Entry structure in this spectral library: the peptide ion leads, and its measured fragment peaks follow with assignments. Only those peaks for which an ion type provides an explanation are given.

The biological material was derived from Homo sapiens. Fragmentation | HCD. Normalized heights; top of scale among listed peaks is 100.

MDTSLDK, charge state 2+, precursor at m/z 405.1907
129.104 21 y1-H2O
130.088 12 y1-NH3
147.115 18 y1
161.094 2 internal TS-CO
171.079 2 internal TS-H2O
173.130 4 internal SL-CO
189.089 9 internal TS
199.074 5 internal DT-H2O
201.126 2 internal SL
217.084 5 internal DT
219.082 18 a2
244.132 5 y2-H2O
247.077 26 b2
262.143 42 y2
286.107 16 internal DTS-H2O
304.117 6 internal DTS
316.155 7 internal SLD
375.228 17 y3
417.202 7 internal DTSL
462.261 23 y4
563.310 58 y5
660.327 23 y6-H2O
678.338 100 y6
Confidence in the match: 99%

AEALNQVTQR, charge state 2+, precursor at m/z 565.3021
102.055 18 imm(E)
173.092 49 a2
175.119 36 y1
200.139 16 internal LN-CO
201.087 100 b2
228.135 10 internal LN
243.110 8 internal NQ
272.124 53 b3
303.178 8 y2
387.198 8 y3-NH3
404.225 35 y3
503.295 25 y4
614.330 8 y5-NH3
631.354 22 y5
728.369 14 y6-NH3
745.395 77 y6
858.480 23 y7
929.518 35 y8
Confidence in the match: 99%

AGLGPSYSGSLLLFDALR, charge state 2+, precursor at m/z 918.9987
120.081 11 imm(F)
136.076 17 imm(Y)
171.113 8 internal GL
175.119 44 y1
359.241 57 y3
396.231 8 b5
465.251 8 b6-H2O
474.269 16 y4
621.337 43 y5
734.425 58 y6
847.511 46 y7
960.584 19 y8
1104.634 85 y10
1191.671 100 y11
1354.741 19 y12
Confidence in the match: 99%